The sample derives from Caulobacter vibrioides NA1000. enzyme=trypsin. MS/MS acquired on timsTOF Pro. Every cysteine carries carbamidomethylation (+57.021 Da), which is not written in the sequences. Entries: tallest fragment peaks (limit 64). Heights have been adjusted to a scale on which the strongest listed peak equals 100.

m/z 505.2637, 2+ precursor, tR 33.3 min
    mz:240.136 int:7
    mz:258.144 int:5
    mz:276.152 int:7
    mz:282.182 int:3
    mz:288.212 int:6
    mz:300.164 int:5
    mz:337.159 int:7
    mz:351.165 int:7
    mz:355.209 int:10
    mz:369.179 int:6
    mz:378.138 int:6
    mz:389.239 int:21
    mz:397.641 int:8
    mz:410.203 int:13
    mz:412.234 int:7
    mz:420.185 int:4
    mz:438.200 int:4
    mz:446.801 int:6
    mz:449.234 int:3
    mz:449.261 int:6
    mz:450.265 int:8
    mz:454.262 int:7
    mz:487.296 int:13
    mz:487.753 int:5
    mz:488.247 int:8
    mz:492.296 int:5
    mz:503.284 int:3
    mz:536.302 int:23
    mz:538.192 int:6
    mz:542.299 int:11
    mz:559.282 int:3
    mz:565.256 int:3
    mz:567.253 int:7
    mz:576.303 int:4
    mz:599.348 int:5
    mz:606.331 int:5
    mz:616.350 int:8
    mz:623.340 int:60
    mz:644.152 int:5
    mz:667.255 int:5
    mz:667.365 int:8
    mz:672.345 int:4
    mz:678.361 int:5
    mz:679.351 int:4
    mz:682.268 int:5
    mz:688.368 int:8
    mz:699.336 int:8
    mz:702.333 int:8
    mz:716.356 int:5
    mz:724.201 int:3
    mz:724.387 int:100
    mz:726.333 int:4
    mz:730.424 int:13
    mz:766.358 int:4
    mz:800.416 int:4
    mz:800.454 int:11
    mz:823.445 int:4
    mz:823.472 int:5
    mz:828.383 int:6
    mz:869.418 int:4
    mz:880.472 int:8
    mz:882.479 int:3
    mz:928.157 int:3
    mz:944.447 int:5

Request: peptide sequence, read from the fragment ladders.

The precursor has m/z 505.2637 and charge 2+, which gives a neutral mass of 1008.513 Da.

y ladder from the C-terminus, baseline water + proton = 19.018:
y2 276.152: +257.134 = perhaps A + W, or E + K, or R + T (order unknown)
y3 389.239: +113.087 = L/I
y4 536.302: +147.063 = F
y5 623.340: +87.038 = S
y6 724.387: +101.047 = T
y7 823.445: +99.058 = V
y8 880.472: +57.027 = G
Whole peptide (MH+) minus the last y ion: 129.05 = E

These singly charged ions give only part of the sequence: EGVTSFL{257.134}. Any L could be I.

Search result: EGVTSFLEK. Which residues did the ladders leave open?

- EK: calculated 257.138, observed 257.134
Calculated mass 1008.513 Da; observed 1008.513 Da.

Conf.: 99%
Assignments:
ion	m/z
a3	258.144
y2	276.152
b4-H2O	369.179
y3	389.239
y7²⁺	412.234
y4	536.302
y5	623.340
b7-H2O	716.356
y6	724.387
y7	823.445
y8	880.472